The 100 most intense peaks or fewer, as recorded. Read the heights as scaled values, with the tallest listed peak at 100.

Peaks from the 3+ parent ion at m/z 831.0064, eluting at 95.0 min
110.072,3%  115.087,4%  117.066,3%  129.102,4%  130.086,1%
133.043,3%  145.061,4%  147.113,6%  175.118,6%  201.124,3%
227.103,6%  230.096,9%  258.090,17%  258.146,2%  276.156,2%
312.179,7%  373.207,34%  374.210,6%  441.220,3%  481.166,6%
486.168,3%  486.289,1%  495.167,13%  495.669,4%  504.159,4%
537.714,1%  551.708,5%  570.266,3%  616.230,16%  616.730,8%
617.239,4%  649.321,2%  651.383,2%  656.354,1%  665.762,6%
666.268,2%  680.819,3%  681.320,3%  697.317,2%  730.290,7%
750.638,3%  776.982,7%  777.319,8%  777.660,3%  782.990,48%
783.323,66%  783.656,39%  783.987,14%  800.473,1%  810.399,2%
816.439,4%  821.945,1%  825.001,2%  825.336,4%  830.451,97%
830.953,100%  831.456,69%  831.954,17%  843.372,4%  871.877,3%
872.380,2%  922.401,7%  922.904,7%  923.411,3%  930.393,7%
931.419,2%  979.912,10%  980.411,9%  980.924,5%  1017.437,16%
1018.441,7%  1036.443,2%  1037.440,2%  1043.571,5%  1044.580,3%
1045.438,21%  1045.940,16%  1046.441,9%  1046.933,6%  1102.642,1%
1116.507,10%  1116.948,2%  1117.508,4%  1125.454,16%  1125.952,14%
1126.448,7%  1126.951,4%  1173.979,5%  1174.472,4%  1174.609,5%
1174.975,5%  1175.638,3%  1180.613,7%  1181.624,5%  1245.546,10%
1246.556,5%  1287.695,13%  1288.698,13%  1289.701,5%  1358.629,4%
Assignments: 175.12 [y1 +R], 312.18 [y2 +H], 441.22 [y3 +E], 570.27 [y4 +E], 730.29 [y5 +C[+57.0215]], 843.37 [y6 +L], 930.39 [y7 +S], 1017.44 [y8 +S], 1116.51 [y9 +V], 1245.55 [y10 +E], 1358.63 [y11 +L], 871.88 [y14++ +C[+57.0215]SH], 922.40 [y15++ +T], 979.91 [y16++ +D], 1045.44 [y17++ +M], 1125.45 [y18++ +C[+57.0215]], 750.64 [y18+++], 1173.98 [y19++ +P], 782.99 [y19+++], 145.06 [b2 +GS], 1036.44 [y17-H2O++], 1116.95 [y18-NH3++], 117.07 [a2], 825.00 [prec-H2O+++], 825.34 [prec-NH3+++], 504.16 [int(PC[+57.0215]MD)], 110.07 [immonium H], 133.04 [immonium C(cam)], 783.32 [y19+++ isotope], 783.66 [y19+++ 2nd isotope], 783.99 [y19+++ 3rd isotope], 872.38 [y14++ isotope], 922.90 [y15++ isotope], 923.41 [y15++ 2nd isotope], 980.41 [y16++ isotope], 1018.44 [y8 isotope], 1045.94 [y17++ isotope], 1046.44 [y17++ 2nd isotope], 1117.51 [y9 isotope], 1125.95 [y18++ isotope], 1126.45 [y18++ 2nd isotope], 1126.95 [y18++ 3rd isotope], 1174.47 [y19++ isotope], 1174.98 [y19++ 2nd isotope], 1246.56 [y10 isotope]
Best candidate: GSPC[+57.0215]MDTC[+57.0215]SHLEVSSLC[+57.0215]EEHR - 0.99
Mods: carbamidomethylation on C4, carbamidomethylation on C8 and carbamidomethylation on C17 | Formula: C97H155N31O38S4 | Monoisotopic mass: 2490.0032 Da | Precursor error: -2.3 ppm | Backbone bonds with an ion: 17 of 20 | From protein: Mucin-2 (MUC2, Q02817) | Measured neutral mass: 2489.997 Da

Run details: Sample species: Homo sapiens. The sample: material: colorectal tissue, microdissected cells (FFPE); clinical group: normal mucosa. The spectra were recorded with HCD fragmentation.